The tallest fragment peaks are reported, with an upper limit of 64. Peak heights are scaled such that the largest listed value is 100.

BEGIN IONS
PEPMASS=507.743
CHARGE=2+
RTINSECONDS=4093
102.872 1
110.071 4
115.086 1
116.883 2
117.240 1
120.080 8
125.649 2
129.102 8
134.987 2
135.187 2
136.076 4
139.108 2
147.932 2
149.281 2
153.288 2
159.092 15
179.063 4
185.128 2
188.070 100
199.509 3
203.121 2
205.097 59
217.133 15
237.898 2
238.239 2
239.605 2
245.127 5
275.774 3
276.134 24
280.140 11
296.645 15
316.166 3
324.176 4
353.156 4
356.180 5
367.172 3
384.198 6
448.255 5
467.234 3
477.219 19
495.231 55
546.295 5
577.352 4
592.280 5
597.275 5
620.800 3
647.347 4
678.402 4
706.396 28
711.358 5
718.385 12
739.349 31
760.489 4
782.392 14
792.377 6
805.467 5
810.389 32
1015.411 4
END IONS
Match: AAHSQPFAW (firm, 99%)
Modifications: none | Formula: C48H63N13O12 | Theoretical neutral mass: 1013.4719 Da | Intensity explained: 58% | Bonds covered: 6 of 8 | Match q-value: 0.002 | Organism: Homo sapiens | Precursor neutral mass: 1013.471 Da | Order taken from the database: A1-H3
Ions assigned:
110.071: immonium H
115.086: a(2)
120.080: immonium F
159.092: immonium W
205.097: y(1)
217.133: int(PF-CO)
239.605: b(5)-NH3(2+)
245.127: int(PF)
276.134: y(2)
280.140: b(3)
296.645: b(6)(2+)
316.166: int(PFA)
353.156: int(HSQ)
367.172: b(4)
467.234: a(5)
477.219: b(5)-H2O
495.231: b(5)
592.280: b(6)
711.358: a(7)
739.349: b(7)
782.392: a(8)
792.377: b(8)-H2O
810.389: b(8)

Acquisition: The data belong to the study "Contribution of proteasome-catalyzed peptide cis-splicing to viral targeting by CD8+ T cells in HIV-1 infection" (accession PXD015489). The specimen is from Homo sapiens. Which protease was used? None; the peptides were measured undigested. Acquisition was done on Orbitrap Fusion Lumos.